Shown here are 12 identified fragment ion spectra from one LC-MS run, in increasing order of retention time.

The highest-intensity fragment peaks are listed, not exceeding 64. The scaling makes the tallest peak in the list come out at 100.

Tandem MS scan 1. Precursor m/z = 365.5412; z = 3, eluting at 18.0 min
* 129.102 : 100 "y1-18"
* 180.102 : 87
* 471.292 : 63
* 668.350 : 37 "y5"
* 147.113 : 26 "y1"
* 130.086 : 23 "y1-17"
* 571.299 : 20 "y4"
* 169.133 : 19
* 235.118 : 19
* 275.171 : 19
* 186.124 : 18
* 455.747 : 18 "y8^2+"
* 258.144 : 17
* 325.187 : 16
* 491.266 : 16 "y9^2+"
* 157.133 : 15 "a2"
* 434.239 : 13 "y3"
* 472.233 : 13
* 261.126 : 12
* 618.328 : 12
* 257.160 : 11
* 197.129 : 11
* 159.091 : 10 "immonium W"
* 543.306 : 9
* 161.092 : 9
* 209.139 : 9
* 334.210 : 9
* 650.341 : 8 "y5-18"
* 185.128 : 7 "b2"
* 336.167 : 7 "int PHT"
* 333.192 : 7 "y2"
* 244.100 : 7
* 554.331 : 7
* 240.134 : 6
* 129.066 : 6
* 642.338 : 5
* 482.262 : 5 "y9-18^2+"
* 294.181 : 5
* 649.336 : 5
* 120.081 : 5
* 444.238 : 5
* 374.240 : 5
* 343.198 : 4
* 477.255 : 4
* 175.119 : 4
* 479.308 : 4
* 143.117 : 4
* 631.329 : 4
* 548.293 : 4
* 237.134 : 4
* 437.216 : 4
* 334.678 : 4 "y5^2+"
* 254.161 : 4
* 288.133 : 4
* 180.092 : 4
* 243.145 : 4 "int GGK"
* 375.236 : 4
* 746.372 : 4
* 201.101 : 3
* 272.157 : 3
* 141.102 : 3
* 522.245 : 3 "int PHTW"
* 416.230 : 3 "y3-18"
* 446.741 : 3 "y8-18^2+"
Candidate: IAGGKPHTWK [99%]
Explained intensity: 41%
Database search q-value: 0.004
Species: Marchantia polymorpha
Precursor neutral mass: 1093.602 Da
Order taken from the database: G3-K5

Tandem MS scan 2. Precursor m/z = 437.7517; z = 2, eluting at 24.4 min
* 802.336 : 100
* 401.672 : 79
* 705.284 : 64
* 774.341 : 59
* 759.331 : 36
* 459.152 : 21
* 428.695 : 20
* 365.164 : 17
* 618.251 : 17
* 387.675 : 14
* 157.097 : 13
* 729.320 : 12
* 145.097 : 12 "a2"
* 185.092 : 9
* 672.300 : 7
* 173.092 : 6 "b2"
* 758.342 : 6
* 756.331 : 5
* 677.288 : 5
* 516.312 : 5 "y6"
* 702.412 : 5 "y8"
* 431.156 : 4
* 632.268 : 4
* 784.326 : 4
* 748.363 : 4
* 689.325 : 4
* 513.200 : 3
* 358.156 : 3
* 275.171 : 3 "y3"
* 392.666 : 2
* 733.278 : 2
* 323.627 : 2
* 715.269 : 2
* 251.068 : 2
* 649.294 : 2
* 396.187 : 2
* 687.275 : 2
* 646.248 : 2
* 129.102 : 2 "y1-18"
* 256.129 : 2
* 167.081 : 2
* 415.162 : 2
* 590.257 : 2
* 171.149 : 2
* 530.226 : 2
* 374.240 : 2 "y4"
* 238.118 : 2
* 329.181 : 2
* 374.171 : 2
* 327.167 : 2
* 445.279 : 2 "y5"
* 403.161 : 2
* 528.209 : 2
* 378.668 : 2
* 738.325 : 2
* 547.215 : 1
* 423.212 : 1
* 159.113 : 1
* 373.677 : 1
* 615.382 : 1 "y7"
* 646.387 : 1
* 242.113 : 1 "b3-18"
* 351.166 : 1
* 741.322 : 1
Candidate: TASVAAVGAK [90%]
Explained intensity: 6%
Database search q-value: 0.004
Species: Marchantia polymorpha
Precursor neutral mass: 873.489 Da
Order taken from the database: T1-A2, G8-K10

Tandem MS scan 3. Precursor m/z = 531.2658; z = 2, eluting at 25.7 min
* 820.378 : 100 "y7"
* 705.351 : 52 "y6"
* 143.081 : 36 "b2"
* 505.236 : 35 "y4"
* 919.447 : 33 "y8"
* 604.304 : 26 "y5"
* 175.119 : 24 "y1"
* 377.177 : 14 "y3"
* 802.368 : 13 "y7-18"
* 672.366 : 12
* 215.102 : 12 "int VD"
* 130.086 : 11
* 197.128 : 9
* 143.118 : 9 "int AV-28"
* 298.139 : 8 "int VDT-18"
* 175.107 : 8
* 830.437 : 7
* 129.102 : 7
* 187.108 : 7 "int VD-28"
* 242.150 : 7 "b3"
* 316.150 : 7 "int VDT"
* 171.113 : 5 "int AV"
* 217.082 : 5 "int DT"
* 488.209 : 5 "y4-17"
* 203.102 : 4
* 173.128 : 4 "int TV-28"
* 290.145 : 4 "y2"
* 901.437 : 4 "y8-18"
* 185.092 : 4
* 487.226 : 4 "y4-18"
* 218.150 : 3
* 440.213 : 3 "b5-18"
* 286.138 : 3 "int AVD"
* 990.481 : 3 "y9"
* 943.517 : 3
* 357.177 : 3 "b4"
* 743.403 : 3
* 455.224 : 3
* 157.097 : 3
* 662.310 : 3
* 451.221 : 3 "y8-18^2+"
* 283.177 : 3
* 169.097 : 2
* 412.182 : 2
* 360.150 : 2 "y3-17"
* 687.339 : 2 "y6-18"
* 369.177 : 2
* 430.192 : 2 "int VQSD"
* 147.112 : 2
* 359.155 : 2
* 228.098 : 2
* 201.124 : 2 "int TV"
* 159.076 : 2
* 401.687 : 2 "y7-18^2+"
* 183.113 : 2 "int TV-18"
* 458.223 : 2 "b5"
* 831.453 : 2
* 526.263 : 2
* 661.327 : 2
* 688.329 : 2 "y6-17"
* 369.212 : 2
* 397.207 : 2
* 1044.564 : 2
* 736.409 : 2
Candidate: AAVDTVQSDR [99%]
Explained intensity: 80%
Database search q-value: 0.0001
Species: Marchantia polymorpha
Precursor neutral mass: 1060.517 Da
Order taken from the database: none

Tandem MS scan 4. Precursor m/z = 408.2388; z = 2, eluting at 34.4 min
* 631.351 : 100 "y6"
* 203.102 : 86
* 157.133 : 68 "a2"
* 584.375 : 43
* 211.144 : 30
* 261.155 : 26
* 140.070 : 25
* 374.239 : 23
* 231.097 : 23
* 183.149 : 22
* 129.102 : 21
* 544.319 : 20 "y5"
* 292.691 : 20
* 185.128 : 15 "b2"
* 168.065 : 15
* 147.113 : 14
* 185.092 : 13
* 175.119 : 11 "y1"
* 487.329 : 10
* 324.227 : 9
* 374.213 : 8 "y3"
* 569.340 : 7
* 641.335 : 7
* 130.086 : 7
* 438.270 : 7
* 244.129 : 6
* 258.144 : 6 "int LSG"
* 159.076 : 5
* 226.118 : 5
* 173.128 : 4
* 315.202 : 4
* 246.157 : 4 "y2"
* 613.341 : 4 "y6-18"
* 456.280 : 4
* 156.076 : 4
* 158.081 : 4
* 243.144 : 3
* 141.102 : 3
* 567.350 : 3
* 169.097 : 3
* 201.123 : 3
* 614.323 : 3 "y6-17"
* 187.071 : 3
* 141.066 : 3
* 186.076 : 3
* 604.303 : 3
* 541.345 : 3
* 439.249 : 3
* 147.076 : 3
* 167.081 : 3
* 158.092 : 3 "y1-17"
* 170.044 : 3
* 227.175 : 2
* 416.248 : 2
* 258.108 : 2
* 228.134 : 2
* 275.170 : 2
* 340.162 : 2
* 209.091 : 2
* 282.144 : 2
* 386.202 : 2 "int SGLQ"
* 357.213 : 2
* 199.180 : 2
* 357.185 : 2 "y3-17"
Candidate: ALSGLQAR [90%]; alternatively TEPLLNK via the M+1 peak [10%]
The fragments do not clearly separate these candidates.
Explained intensity: 33%
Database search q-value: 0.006
Precursor neutral mass: 814.463 Da
Order taken from the database: A1-L2, G4-L5

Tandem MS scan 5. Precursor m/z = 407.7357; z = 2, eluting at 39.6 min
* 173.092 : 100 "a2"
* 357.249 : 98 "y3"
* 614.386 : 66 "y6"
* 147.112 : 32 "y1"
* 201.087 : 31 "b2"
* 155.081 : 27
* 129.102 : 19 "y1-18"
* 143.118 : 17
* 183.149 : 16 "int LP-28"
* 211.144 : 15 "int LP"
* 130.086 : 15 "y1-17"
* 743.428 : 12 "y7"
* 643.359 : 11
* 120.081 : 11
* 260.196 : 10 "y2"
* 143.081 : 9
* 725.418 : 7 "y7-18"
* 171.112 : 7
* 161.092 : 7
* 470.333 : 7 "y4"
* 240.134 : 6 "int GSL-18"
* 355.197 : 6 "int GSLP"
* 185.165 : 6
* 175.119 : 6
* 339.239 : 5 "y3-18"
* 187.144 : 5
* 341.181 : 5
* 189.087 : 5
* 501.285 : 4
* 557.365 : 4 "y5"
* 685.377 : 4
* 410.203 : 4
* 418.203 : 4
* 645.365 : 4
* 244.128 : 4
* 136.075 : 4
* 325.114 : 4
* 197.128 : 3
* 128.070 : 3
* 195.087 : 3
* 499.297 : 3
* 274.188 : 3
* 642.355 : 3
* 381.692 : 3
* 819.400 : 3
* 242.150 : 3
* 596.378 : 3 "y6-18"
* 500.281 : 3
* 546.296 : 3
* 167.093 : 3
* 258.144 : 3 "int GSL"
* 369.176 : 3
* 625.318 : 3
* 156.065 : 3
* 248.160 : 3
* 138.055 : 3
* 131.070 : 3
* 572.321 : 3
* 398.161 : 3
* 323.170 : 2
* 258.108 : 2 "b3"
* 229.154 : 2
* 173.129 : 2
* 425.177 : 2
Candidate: AEGSLPLK [99%]
Explained intensity: 68%
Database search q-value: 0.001
Species: Marchantia polymorpha
Precursor neutral mass: 813.457 Da
Order taken from the database: none

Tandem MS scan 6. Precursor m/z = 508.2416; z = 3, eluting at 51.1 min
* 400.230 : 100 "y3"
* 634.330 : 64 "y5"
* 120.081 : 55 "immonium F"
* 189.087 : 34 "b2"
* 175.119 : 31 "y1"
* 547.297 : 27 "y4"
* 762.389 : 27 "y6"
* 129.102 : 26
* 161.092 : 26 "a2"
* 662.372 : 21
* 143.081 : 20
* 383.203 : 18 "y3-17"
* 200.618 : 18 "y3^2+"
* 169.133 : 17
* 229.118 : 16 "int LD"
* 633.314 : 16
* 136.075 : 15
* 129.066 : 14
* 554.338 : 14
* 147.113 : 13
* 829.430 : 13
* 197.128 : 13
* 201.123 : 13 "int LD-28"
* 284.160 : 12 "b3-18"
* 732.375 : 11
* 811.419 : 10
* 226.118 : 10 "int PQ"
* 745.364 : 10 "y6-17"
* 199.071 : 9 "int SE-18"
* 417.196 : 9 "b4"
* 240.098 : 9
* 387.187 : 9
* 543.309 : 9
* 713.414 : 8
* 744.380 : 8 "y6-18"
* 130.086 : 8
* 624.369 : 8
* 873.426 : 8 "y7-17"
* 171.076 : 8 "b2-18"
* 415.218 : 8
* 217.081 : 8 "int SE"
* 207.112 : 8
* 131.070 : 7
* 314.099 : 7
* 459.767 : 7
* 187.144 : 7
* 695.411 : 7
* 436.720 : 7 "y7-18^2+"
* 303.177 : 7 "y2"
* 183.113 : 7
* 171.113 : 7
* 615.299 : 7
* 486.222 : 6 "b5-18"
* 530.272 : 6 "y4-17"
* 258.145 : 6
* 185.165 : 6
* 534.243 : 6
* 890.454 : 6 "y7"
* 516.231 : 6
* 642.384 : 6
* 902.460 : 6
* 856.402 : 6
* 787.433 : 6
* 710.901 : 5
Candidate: STLDSEQQSFPQR [99%]
Explained intensity: 59%
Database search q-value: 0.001
Precursor neutral mass: 1521.703 Da
Order taken from the database: S1-T2, L3-D4, S5-E6

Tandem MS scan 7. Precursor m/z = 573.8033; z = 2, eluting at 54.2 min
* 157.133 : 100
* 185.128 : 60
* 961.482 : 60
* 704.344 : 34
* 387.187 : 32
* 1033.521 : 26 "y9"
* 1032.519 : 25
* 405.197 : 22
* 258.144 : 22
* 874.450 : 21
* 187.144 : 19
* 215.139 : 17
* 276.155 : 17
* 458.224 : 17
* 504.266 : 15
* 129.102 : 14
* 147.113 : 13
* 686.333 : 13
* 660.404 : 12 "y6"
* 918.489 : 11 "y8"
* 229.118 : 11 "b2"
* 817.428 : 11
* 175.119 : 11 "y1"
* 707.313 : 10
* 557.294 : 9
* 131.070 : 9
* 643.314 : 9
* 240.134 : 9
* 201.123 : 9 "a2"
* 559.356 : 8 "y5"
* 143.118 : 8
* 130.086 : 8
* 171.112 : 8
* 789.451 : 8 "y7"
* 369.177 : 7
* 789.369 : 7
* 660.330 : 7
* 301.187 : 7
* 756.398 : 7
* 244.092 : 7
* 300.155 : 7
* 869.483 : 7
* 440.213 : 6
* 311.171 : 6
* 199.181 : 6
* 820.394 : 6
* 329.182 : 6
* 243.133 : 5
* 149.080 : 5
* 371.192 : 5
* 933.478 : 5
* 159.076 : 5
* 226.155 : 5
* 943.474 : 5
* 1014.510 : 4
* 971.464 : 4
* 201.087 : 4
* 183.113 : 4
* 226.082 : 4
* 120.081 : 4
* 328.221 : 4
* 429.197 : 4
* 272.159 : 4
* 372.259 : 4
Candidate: LDEETTLVAR [90%]
Explained intensity: 11%
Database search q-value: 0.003
Species: Marchantia polymorpha
Precursor neutral mass: 1145.592 Da
Order taken from the database: T6-A9
Likely co-fragmented peptide: LASGLEAVEEK, charge 2, m/z 573.31; its peaks: y1 147.113, b2 185.128, b3 272.159, y2 276.155, b4 329.182, y3 405.197, y4 504.266, y6 704.344, y7 817.428, y8 874.450, y9 961.482, y10 1032.519

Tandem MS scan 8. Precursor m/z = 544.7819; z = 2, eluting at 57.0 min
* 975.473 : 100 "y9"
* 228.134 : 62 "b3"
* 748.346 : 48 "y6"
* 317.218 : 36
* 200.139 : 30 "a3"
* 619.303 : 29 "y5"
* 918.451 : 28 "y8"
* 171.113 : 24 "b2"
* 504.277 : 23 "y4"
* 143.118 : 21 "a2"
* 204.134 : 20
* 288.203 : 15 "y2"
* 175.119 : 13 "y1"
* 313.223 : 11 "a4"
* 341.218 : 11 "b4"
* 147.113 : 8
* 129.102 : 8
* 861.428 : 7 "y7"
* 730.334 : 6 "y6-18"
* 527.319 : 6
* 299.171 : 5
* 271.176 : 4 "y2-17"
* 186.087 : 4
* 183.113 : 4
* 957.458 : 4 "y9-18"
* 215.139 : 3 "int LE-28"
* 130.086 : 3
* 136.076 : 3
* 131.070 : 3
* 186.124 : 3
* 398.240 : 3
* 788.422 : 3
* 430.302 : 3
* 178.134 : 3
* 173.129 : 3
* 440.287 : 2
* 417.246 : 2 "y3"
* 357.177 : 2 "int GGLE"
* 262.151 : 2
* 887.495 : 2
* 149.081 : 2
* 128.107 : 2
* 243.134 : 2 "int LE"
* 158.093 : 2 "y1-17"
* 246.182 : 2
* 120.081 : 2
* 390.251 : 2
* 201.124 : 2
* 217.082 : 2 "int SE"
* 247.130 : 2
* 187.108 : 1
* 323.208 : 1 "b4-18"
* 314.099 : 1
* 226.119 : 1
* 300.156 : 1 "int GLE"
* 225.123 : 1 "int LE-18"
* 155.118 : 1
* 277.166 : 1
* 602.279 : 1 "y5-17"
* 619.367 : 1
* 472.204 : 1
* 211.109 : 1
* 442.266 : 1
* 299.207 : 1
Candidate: IGGLEDSEIR [99%]
Explained intensity: 75%
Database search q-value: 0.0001
Species: Marchantia polymorpha
Precursor neutral mass: 1087.549 Da
Order taken from the database: none

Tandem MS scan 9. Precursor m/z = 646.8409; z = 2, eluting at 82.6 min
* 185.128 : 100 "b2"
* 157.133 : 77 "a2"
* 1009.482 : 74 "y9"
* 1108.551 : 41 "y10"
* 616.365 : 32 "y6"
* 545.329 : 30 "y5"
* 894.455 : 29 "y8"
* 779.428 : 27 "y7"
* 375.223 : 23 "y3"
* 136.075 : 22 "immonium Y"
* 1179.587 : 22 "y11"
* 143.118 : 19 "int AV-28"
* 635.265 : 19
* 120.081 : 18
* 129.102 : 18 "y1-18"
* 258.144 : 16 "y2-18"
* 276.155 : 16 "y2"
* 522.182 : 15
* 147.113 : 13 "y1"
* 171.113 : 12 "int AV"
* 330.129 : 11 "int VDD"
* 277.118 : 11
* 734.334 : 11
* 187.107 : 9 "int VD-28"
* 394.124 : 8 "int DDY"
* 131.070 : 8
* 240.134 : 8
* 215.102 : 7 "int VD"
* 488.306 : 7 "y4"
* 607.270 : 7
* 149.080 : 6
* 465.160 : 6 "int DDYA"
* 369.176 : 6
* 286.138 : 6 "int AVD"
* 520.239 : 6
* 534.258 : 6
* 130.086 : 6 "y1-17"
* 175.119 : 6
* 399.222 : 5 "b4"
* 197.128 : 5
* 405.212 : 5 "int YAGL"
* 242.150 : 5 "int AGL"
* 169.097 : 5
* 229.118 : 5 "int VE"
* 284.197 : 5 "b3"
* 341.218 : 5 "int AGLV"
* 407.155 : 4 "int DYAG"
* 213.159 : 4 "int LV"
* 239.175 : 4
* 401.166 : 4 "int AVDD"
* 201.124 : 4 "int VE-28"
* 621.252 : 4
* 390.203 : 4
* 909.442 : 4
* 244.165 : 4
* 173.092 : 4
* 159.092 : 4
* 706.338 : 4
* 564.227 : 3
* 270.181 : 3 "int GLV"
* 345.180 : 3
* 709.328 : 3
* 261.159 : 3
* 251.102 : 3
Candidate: LAVDDYAGLVEK [99%]
Explained intensity: 79%
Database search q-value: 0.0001
Species: Marchantia polymorpha
Precursor neutral mass: 1291.667 Da
Order taken from the database: none

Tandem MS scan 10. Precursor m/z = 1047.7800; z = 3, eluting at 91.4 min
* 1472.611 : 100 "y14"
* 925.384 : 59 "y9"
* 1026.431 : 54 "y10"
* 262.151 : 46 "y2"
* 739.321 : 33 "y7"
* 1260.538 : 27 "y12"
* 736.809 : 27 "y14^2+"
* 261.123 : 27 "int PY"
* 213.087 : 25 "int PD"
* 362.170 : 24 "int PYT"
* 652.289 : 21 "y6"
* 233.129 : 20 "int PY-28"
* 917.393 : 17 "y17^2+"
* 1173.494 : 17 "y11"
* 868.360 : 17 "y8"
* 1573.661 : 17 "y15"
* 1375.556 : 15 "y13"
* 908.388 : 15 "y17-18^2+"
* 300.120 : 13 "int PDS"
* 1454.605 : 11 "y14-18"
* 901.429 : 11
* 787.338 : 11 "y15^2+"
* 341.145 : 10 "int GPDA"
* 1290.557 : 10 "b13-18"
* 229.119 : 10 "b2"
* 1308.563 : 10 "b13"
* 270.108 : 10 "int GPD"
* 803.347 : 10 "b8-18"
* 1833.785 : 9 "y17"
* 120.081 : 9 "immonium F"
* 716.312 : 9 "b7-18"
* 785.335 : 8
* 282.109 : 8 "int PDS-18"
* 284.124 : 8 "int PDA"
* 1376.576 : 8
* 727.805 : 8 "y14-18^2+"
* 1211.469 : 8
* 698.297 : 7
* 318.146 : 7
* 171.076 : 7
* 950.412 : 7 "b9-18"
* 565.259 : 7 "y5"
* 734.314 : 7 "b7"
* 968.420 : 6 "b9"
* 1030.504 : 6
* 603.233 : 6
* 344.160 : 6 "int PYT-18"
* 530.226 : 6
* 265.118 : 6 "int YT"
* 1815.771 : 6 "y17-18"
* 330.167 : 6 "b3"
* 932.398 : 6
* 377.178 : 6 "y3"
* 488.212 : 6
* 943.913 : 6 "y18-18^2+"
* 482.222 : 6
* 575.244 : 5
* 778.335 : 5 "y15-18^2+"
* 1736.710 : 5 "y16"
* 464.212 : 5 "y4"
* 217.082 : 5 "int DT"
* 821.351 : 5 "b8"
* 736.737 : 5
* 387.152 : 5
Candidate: LDTSTSESFGPDAPYTPDSFTGESSTSDSR [99%]
Explained intensity: 88%
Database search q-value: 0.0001
Precursor neutral mass: 3140.318 Da
Order taken from the database: L1-D2, S4-E7, G10-A13, S29-R30

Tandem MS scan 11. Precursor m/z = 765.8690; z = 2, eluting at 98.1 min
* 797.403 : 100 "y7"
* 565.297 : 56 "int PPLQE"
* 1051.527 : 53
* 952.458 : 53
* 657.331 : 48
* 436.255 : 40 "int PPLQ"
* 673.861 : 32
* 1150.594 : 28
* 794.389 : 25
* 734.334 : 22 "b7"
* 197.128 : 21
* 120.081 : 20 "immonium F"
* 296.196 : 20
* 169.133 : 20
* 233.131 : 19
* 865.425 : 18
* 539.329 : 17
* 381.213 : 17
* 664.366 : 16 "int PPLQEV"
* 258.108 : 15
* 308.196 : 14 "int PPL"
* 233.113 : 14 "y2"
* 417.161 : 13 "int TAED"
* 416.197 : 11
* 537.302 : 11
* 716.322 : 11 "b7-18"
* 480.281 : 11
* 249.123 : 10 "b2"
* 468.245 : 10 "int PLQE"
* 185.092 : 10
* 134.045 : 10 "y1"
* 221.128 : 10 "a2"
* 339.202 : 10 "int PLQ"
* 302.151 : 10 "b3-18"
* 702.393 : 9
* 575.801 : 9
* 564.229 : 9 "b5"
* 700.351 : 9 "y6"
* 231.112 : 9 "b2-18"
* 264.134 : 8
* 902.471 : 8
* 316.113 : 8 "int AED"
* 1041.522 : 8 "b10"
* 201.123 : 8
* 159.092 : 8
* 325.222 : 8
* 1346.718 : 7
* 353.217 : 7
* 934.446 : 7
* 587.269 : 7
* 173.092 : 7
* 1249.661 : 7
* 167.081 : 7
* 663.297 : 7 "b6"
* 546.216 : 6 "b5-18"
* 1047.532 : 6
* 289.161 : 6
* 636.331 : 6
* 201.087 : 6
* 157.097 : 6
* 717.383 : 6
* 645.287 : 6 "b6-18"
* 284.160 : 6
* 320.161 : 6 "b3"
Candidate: FTAEDVAPPLQEVD [99%]
Explained intensity: 43%
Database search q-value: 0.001
Species: Marchantia polymorpha
Precursor neutral mass: 1529.723 Da
Order taken from the database: F1-T2, E4-D5, P9-L10, Q11-E12

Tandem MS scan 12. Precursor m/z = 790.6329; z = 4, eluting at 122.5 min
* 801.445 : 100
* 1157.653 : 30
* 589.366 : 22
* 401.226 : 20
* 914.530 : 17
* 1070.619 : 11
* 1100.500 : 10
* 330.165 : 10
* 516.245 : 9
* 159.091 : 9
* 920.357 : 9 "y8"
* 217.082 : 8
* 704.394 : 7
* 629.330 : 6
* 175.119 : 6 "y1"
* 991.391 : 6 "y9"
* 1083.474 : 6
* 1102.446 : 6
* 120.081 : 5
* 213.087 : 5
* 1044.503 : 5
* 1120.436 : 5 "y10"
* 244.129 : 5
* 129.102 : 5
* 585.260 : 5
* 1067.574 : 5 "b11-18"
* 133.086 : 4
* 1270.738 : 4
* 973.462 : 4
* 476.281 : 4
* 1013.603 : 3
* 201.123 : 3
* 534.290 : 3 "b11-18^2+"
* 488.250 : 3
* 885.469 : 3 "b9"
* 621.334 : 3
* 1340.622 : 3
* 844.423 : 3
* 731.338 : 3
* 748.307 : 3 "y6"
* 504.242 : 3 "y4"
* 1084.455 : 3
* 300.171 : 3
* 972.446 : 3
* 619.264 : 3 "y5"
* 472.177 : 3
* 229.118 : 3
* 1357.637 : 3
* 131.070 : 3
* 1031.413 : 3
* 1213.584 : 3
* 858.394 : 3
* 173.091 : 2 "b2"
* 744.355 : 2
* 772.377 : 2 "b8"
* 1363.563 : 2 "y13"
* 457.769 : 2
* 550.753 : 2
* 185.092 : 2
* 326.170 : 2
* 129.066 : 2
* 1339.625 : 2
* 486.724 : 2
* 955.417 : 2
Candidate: ATSTKPADLLSLLAGLDEGSVEAGDEDAEER [90%]
Explained intensity: 12%
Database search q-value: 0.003
Precursor neutral mass: 3158.502 Da
Order taken from the database: A1-T2, S3-D8, L10-E18, G19-V21, G24-D25, A28-E30

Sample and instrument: The biological source of the sample is Marchantia polymorpha. Proteolysis was carried out with trypsin. These are HCD spectra acquired on Orbitrap Exploris 480.